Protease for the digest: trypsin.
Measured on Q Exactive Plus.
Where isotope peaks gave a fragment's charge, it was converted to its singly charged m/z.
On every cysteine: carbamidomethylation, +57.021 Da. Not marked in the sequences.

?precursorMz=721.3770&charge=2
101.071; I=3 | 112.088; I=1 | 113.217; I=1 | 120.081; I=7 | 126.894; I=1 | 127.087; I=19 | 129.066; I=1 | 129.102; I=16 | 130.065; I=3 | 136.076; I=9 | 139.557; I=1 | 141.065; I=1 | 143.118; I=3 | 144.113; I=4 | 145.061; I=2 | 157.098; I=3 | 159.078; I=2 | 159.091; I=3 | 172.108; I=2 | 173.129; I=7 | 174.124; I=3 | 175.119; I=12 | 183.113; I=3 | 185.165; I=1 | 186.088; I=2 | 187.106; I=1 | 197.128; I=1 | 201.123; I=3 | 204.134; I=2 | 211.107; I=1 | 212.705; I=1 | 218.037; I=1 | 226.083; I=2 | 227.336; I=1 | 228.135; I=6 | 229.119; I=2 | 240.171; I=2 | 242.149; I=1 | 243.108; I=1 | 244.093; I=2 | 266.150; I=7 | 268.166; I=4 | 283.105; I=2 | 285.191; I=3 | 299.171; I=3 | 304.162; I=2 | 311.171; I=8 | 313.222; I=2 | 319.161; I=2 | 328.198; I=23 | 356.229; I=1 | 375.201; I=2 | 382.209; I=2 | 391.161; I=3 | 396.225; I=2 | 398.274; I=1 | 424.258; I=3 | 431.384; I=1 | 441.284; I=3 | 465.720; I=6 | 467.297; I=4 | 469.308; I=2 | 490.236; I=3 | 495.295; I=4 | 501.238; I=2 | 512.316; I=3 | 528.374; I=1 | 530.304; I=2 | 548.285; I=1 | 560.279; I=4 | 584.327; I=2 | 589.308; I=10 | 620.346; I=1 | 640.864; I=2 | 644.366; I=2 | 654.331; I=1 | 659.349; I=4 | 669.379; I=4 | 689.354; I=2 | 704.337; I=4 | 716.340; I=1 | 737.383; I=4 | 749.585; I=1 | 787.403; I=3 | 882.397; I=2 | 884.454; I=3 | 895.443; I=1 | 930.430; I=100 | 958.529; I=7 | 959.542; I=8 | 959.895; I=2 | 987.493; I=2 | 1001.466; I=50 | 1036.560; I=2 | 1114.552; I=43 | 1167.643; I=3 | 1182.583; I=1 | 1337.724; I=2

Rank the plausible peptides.
GVK(+43.01)LAPEDVWER 90%

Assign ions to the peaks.
175.12: y(1)
304.16: y(2)
490.24: y(3)
589.31: y(4)
704.34: y(5)
930.43: y(7)
465.72: y(7)^2
1001.47: y(8)
501.24: y(8)^2
1114.55: y(9)
157.10: b(2)
328.20: b(3)
441.28: b(4)
512.32: b(5)
311.17: b(3)-17
424.26: b(4)-17
495.30: b(5)-17
129.10: a(2)
285.19: internal-K(+43.01)L
356.23: internal-K(+43.01)LA
112.09: immonium R-17
159.09: immonium W